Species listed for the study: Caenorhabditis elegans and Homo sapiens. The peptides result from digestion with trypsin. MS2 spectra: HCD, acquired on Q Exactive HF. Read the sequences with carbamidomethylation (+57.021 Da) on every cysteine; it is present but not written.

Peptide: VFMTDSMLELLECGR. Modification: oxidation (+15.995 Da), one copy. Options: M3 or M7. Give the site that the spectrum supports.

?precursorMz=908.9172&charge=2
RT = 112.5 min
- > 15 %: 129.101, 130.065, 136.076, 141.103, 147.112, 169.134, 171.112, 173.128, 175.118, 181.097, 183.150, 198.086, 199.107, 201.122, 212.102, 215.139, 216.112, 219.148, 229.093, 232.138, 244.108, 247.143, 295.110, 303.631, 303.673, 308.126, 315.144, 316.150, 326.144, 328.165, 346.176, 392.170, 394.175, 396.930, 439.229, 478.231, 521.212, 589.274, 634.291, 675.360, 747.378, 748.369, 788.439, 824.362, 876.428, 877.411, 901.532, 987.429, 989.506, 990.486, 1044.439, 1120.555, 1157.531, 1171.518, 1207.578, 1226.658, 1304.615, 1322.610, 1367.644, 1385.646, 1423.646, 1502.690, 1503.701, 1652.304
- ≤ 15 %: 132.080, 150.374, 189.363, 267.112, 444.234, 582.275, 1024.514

The signal assigned to y10 at 1207.578, y11 at 1322.610 and y12 at 1423.646 is compatible with M3 and not with M7. The position is M3, as in VFM(ox)TDSMLELLECGR.

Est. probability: 99%
Ion assignments: 175.12 = y1; 219.15 = a2; 232.14 = y2; 247.14 = b2; 392.17 = y3; 394.18 = b3; 521.21 = y4; 634.29 = y5; 747.38 = y6; 876.43 = y7; 877.41 = b8-CH4SO; 989.51 = y8; 1120.56 = y9; 1207.58 = y10; 1304.62 = y11-H2O; 1322.61 = y11; 1423.65 = y12